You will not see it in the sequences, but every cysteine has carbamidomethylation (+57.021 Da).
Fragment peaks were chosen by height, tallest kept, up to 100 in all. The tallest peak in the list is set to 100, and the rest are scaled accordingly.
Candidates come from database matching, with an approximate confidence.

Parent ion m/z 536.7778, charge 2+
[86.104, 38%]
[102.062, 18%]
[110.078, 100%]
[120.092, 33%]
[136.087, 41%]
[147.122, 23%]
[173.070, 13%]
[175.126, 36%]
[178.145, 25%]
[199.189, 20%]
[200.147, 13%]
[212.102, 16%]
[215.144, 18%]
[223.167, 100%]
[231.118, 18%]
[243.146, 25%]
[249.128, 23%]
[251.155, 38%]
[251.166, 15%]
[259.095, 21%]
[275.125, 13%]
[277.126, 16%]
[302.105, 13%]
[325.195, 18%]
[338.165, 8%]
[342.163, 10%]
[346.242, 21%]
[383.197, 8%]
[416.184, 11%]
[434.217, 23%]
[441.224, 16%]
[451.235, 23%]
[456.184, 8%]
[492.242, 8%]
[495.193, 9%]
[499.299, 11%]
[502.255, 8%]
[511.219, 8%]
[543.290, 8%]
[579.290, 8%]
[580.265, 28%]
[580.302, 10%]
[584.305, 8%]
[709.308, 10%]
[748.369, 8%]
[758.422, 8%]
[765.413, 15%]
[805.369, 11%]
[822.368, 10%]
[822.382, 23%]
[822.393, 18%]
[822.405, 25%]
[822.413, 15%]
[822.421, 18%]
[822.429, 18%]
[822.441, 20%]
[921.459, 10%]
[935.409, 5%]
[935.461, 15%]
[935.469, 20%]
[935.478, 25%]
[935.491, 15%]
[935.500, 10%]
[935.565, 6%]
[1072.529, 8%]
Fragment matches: y3 +FER 451.235, y4 +E 580.265, y5 +E 709.308, y6 +L 822.405, y7 +L 935.478, b2 +HL 251.155, y6-NH3 805.369
Peptide candidates:
#1 HLLEEFER: high
Modified residues: none
Theoretical neutral mass: 1071.5349 Da
Intensity explained: 13%
Bonds covered: 5 of 7
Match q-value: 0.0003
Residues the ladder does not order: F6-R8

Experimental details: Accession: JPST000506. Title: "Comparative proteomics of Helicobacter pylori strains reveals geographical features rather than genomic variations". Conditions of this sample: organism: Helicobacter pylori. The proteins were cleaved with trypsin.